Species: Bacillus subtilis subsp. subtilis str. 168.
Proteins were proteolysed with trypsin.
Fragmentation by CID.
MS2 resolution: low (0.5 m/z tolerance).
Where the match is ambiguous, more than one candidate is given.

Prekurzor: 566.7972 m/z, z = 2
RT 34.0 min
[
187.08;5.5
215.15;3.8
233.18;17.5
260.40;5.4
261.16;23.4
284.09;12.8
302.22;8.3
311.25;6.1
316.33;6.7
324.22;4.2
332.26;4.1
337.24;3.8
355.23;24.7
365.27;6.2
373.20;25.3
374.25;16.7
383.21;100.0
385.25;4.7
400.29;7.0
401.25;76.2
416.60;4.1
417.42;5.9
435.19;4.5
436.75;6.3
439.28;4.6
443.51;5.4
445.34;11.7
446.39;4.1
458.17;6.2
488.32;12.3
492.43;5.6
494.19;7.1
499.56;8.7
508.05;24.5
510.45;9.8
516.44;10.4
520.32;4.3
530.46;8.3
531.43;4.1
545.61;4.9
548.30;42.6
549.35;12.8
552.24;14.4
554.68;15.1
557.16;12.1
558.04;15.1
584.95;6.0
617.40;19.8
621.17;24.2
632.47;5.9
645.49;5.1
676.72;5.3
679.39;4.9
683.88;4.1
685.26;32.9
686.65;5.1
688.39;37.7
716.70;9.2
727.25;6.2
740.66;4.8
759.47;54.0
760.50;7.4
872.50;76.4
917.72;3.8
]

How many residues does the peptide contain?
10 residues in total.

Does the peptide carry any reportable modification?
Nope.

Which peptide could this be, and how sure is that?
LFLAAEDPEK [0.99]

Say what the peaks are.
a2 233.18
b2 261.16
y3-H2O 355.23
y3 373.20
a4 417.42
b4 445.34
b4 isotope 446.39
y4 488.32
y9^2 510.45
b5 516.44
precursor-H2O^2 558.04
y5 617.40
b6 645.49
y6 688.39
y7 759.47
y8 872.50